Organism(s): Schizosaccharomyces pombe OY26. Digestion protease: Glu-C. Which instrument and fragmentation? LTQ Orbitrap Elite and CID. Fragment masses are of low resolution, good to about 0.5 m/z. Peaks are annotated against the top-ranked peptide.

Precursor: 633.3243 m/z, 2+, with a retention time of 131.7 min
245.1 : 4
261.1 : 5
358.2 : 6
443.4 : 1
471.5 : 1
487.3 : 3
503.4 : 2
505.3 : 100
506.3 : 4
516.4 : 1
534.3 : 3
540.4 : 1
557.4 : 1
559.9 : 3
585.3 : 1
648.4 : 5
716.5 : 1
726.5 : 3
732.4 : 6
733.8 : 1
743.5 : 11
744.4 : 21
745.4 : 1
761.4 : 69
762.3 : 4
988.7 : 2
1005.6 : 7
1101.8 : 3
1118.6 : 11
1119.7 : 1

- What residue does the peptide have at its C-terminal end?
  Glutamate, i.e. E.

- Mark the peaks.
  y2 at 261.1 | y4-H2O at 487.3 | y4 at 505.3 | b5 at 534.3 | b6 at 648.4 | y6 at 732.4 | b7-H2O at 743.5 | b7-NH3 at 744.4 | b7-NH3 isotope at 745.4 | b7 at 761.4 | b7 isotope at 762.3 | b9 at 1005.6 | y10 or b10 at 1118.6

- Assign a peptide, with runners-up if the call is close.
  FADSLNIPFLE, probability 99%

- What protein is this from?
  GTP-binding protein ypt1 (ypt1, P11620), residues 139 to 149.

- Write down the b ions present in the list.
  b5, b6, b7 and b9.